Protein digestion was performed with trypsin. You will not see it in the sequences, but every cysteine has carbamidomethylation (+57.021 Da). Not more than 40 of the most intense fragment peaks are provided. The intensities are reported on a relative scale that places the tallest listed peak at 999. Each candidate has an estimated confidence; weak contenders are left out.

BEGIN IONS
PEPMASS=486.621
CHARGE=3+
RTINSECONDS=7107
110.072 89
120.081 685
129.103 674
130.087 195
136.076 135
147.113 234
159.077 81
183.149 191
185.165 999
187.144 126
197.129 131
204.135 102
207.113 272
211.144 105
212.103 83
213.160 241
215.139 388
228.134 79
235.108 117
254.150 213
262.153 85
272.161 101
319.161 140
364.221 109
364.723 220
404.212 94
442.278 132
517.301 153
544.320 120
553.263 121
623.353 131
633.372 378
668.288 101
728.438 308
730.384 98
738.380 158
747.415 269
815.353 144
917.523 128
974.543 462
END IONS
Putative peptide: VLGTLGGINPNFKK
Confidence: firm, 99%
Mods: none
Calculated mass: 1456.8402 Da
Bond coverage: 7 of 13
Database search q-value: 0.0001
Protein's organism: Helicobacter pylori
Neutral mass: 1456.841 Da
Order not shown by the fragments: V1-L2, G3-T4, G7-I8, P10-K13
Assignments: {"147.113": "y_1", "633.372": "y_5", "747.415": "y_6", "917.523": "y_8", "974.543": "y_9", "544.320": "y_10(2+)", "623.353": "y_12(2+)", "213.160": "b_2", "129.103": "y_1-H2O", "130.087": "y_1-NH3", "730.384": "y_6-NH3", "185.165": "a_2", "159.077": "int. GT", "187.144": "int. TL-CO", "197.129": "int. TL-H2O", "212.103": "int. NP", "215.139": "int. TL", "228.134": "int. IN", "254.150": "int. LGT-H2O", "272.161": "int. LGT", "120.081": "imm(F)"}